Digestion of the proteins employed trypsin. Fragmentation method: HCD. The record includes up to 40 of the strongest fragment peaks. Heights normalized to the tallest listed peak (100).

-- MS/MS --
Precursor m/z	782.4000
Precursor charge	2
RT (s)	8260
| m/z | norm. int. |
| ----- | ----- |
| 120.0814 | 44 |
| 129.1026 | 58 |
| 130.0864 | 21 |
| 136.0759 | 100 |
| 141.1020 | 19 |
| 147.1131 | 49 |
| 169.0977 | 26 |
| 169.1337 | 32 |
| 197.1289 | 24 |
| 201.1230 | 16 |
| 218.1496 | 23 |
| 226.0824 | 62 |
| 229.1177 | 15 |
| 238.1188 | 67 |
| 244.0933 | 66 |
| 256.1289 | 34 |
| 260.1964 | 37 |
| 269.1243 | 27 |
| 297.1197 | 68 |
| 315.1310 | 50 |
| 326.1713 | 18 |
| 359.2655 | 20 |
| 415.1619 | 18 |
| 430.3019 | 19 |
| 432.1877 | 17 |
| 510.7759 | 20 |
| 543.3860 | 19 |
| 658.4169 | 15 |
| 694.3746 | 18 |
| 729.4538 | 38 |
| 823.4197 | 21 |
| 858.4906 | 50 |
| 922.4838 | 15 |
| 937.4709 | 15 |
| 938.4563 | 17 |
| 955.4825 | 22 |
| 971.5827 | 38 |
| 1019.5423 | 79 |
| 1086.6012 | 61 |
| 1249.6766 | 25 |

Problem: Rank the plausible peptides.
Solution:
  ENAYDLEAN[Deamidated]LAVLK	almost certain, 99%

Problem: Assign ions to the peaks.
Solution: y1-H2O 129.1026, y1-NH3 130.0864, immonium Y 136.0759, y1 147.1131, DL-CO internal 201.1230, b2-H2O 226.0824, DL internal 229.1177, b2 244.0933, y2 260.1964, b3-H2O 297.1197, b3 315.1310, y3 359.2655, y4 430.3019, y5 543.3860, y6 658.4169, y7 729.4538, y8 858.4906, y9 971.5827, y10 1086.6012, y11 1249.6766